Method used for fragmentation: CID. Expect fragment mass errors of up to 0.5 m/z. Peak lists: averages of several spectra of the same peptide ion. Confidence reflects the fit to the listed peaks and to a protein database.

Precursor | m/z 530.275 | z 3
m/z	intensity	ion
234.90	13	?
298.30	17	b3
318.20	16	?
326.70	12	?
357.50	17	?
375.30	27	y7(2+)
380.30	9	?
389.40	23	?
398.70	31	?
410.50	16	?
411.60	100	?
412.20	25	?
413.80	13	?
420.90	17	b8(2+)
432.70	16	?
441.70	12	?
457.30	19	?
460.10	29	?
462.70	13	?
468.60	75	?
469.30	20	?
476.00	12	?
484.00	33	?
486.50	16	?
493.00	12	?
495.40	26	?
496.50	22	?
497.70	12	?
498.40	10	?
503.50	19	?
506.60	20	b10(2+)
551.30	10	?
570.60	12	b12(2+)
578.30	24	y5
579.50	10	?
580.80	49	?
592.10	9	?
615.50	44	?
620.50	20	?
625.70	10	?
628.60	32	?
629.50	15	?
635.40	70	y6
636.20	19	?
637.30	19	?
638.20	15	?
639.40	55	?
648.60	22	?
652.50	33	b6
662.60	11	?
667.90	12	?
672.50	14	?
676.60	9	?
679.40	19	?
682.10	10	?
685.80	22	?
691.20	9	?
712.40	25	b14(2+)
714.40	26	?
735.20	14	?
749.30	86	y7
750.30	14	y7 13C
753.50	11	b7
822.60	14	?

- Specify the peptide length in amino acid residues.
  Length: 15 residues.

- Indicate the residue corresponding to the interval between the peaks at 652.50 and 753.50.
  The residue mass of threonine (T) is 101.05, which matches the gap of 101.00.

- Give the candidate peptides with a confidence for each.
  SPIILQTSNGGAHFF
Confidence in the match: confident

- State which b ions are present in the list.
  b3, b6, b7, b8, b10, b12 and b14.

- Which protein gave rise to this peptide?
  Fructose-bisphosphate aldolase (fba1, P36580), residues 54 to 68.